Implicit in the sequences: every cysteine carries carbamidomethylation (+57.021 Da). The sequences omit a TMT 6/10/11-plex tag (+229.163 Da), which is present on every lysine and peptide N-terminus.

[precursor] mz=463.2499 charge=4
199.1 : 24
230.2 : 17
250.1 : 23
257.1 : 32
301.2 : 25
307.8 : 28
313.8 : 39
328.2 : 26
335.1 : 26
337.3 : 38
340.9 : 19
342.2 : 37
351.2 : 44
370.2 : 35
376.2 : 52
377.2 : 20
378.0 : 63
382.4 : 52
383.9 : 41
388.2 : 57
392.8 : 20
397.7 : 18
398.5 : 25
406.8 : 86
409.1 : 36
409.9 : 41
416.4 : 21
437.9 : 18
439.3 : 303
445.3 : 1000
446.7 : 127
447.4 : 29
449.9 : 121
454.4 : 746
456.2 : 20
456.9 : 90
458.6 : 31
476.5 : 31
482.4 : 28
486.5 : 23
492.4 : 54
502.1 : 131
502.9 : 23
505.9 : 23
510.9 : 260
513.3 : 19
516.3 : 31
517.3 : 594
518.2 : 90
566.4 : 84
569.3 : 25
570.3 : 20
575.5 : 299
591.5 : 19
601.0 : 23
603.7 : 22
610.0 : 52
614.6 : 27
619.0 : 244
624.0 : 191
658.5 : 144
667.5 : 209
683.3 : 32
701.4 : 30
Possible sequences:
1) ASEPSEQEHLHK, 99%
Modifications: only the fixed ones; Chemical formula: C74[13C]8H130N20[15N]2O26; Error: -1.7 ppm; Explained intensity: 54%; Backbone bonds with an ion: 8 of 11; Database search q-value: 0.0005; Order not fixed by the main ion series: E8-H11
Assigned peaks: b1 (301.2) | y1 (376.2) | b2 (388.2) | b6-H2O++ (406.8) | y9+++ (445.3) | y5++ (446.7) | y6++ (510.9) | b3 (517.3) | b3 isotope (518.2) | y7-H2O++ (566.4) | y7++ (575.5) | y8++ (619.0) | y9-H2O++ (658.5) | y9++ (667.5) | b5 (701.4)

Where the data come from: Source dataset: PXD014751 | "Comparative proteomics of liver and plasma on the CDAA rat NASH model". The sample analysed here came from Rattus norvegicus. Sample details: strain: Han Wistar (RjHan:WI); time: 12 weeks on diet; diet: CDAA and CSAA animals mixed in one TMT plex. The peptides come from proteins digested with trypsin. For these measurements the instrument was Orbitrap Fusion Lumos and fragmentation was done by CID. MS2 resolution: low (0.5 m/z tolerance).